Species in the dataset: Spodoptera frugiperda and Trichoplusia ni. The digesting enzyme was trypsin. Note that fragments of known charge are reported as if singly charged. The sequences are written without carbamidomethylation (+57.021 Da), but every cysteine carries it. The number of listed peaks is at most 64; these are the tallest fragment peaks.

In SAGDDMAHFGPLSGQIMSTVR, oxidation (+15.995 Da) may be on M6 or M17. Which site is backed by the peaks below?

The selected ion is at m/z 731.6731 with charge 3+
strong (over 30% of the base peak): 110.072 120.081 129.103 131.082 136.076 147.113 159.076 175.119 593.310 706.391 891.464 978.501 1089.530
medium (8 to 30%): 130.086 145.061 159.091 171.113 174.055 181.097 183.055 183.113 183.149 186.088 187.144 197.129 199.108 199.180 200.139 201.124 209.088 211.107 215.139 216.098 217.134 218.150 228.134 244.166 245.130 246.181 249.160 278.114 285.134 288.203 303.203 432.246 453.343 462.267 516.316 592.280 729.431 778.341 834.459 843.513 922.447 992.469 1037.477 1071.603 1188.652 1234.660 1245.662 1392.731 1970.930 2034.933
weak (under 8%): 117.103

The signal assigned to y5 at 593.310, y6 at 706.391 and y9 at 978.501 is compatible with M6 and not with M17. Site = M6; peptide = SAGDDM[+15.9949]AHFGPLSGQIMSTVR.

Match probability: 0.99
Peak assignments: imm. H = 110.072 | imm. F = 120.081 | a2 = 131.082 | internal-SG = 145.061 | b2 = 159.076 | y1 = 175.119 | internal-LS-H2O = 183.113 | internal-GQ = 186.088 | internal-LS = 201.124 | b3 = 216.098 | internal-IM = 245.130 | internal-HF = 285.134 | y4 = 462.267 | y5 = 593.310 | y6 = 706.391 | y8 = 891.464 | y9 = 978.501 | y12 = 1245.662 | y13 = 1392.731 | y19-CH4SO = 1970.930 | y19 = 2034.933